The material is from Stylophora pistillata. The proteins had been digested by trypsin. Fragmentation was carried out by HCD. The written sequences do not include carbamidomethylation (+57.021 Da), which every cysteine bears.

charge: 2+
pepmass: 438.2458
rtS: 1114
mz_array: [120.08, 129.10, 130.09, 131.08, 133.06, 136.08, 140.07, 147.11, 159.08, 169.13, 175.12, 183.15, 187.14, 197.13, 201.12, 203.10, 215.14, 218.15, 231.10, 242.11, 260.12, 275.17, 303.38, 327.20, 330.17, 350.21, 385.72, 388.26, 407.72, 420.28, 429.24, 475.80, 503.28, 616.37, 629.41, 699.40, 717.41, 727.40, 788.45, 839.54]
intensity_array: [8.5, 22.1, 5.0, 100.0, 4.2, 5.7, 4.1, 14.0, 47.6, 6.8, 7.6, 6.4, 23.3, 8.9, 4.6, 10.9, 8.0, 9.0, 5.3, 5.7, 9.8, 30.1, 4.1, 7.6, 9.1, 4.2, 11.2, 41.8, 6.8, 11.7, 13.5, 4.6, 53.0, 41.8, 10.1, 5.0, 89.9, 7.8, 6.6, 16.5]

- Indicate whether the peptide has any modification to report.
  The answer is no.

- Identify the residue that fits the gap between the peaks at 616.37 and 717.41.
  The distance between the peaks is 101.04, which fits the residue mass of threonine (T), 101.05.

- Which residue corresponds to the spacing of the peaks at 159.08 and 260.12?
  They sit 101.04 apart, and that matches threonine (T) (residue mass 101.05).

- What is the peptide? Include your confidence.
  {"SATLDIGAK": "99%"}

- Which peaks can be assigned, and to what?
  129.10 is y1-H2O+, 130.09 is y1-NH3+, 131.08 is a2+, 147.11 is y1+, 159.08 is b2+, 187.14 is internal TL-CO, 197.13 is internal TL-H2O, 201.12 is y2-NH3+, 215.14 is internal TL, 218.15 is y2+, 242.11 is b3-H2O+, 260.12 is b3+, 275.17 is y3+, 330.17 is internal TLD, 350.21 is y7-H2O++, 385.72 is y8-H2O++, 388.26 is y4+, 429.24 is precursor-H2O++, 503.28 is y5+, 616.37 is y6+, 699.40 is y7-H2O+, 717.41 is y7+, 788.45 is y8+

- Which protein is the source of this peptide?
  Uncharacterized protein (AWC38_SpisGene3607, A0A2B4SQD9), residues 2068 to 2076.

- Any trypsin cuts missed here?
  Zero missed sites.